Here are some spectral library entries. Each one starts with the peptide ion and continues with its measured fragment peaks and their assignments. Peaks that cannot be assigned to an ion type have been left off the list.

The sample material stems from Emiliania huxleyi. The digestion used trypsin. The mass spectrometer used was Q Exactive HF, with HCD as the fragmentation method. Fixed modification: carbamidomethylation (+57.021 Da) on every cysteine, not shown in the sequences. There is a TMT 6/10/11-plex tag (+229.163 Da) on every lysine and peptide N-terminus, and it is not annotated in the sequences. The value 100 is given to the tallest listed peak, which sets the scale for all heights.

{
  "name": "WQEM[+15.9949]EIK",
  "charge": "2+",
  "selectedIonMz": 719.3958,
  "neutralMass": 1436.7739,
  "msms": [[230.171, 100, "intact tag"], [376.276, 36, "y1"], [388.255, 14, "a1"], [416.250, 28, "b1"], [489.360, 18, "y2"], [516.313, 6, "a2"], [544.309, 17, "b2"], [600.392, 3, "y3-H2O"], [618.403, 9, "y3"], [645.356, 12, "a3"], [673.351, 16, "b3"], [687.396, 65, "parent-CH4SO^2"], [701.440, 14, "y4-CH4SO"], [756.388, 4, "b4-CH4SO"], [830.483, 5, "y5-CH4SO"], [885.432, 14, "b5-CH4SO"], [958.541, 8, "y6-CH4SO"], [998.517, 9, "b6-CH4SO"]]
}
Confidence: 99%

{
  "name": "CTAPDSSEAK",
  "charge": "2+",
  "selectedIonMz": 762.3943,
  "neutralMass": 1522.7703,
  "msms": [[213.087, 2, "PD internal"], [230.171, 100, "intact tag"], [362.206, 21, "a1"], [376.276, 31, "y1"], [390.201, 28, "b1"], [447.314, 19, "y2"], [463.254, 15, "a2"], [491.249, 18, "b2"], [534.291, 8, "a3"], [544.276, 2, "b3-H2O"], [562.286, 16, "b3"], [576.356, 3, "y3"], [663.388, 2, "y4"], [750.421, 13, "y5"], [774.365, 9, "b5"], [962.499, 17, "y7"], [1033.537, 2, "y8"]]
}
Confidence: 99%

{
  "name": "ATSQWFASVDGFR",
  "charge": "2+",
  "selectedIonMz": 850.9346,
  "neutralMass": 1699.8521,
  "msms": [[120.081, 22, "imm(F)"], [158.093, 12, "y1-NH3"], [159.092, 6, "imm(W)"], [175.119, 25, "y1"], [230.170, 100, "intact tag"], [273.213, 13, "a1"], [301.208, 17, "b1"], [379.209, 38, "y3"], [402.255, 6, "b2"], [489.288, 5, "b3"], [589.351, 4, "a4"], [617.346, 12, "b4"], [775.430, 4, "a5"], [803.426, 6, "b5"]]
}
Confidence: 99%

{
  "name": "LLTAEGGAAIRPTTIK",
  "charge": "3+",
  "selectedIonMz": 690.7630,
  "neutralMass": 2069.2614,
  "msms": [[112.087, 3, "imm(R-NH3)"], [230.171, 100, "intact tag"], [315.260, 19, "a1"], [343.255, 30, "b1"], [376.276, 27, "y1"], [428.344, 3, "a2"], [456.339, 12, "b2"], [489.360, 6, "y2"], [557.386, 9, "b3"], [590.407, 5, "y3"], [628.423, 6, "b4"], [657.409, 6, "y11^2"], [757.464, 4, "b5"], [788.508, 11, "y5"], [807.975, 3, "y14^2"], [864.515, 6, "y15^2"], [871.510, 6, "b7"], [927.585, 4, "y6-NH3"], [942.547, 7, "b8"], [1013.582, 4, "b9"]]
}
Confidence: 99%

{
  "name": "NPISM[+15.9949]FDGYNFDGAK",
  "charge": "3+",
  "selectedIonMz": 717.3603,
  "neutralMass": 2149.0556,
  "msms": [[120.081, 49, "imm(F)"], [136.076, 47, "imm(Y)"], [230.170, 100, "intact tag"], [235.075, 4, "SM[+15.9949] internal"], [263.103, 6, "FD internal"], [316.218, 7, "a1"], [320.124, 4, "FDG internal"], [344.213, 39, "b1"], [376.276, 58, "y1"], [441.266, 15, "b2"], [447.313, 16, "y2"], [504.335, 46, "y3"], [526.356, 11, "a3"], [554.350, 22, "b3"], [619.362, 20, "y4"], [623.372, 8, "b4-H2O"], [641.382, 12, "b4"], [788.418, 5, "b5"]]
}
Confidence: 99%